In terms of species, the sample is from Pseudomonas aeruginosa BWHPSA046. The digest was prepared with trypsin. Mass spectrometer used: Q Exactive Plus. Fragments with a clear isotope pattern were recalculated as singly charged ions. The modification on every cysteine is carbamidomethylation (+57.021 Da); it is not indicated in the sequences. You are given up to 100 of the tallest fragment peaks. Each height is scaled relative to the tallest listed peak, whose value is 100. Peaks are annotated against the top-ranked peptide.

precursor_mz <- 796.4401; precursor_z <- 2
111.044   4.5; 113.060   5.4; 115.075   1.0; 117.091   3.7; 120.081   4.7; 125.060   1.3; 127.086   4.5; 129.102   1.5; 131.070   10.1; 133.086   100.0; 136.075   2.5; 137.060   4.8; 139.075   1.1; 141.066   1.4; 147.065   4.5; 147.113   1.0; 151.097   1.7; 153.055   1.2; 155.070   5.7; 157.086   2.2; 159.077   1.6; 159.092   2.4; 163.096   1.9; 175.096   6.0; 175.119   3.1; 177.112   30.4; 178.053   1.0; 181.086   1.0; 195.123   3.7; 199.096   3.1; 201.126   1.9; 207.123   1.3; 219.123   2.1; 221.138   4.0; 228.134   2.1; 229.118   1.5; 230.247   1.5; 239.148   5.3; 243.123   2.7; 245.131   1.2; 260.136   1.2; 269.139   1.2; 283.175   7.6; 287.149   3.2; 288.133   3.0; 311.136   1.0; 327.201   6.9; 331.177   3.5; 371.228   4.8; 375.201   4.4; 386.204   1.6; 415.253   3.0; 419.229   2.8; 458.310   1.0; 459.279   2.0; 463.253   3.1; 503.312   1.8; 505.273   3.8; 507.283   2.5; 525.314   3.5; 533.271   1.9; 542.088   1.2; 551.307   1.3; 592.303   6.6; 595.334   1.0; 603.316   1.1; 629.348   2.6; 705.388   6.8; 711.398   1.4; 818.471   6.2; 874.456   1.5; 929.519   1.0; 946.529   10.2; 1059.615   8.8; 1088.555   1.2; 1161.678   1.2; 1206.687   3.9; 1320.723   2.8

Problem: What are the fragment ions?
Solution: 120.08 (imm(F)) | 141.07 (b(2)-H2O) | 159.08 (b(2)) | 175.12 (y(1)) | 386.20 (b(4)) | 505.27 (y(5)) | 533.27 (b(5)) | 592.30 (y(6)) | 595.33 (y(11)-NH3(2+)) | 705.39 (y(7)) | 818.47 (y(8)) | 946.53 (y(9)) | 1059.62 (y(10)) | 1206.69 (y(11)) | 1320.72 (y(12))

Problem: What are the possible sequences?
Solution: SALNFLQLLSGTATR
Posterior probability: 99%
Alternative assignments: -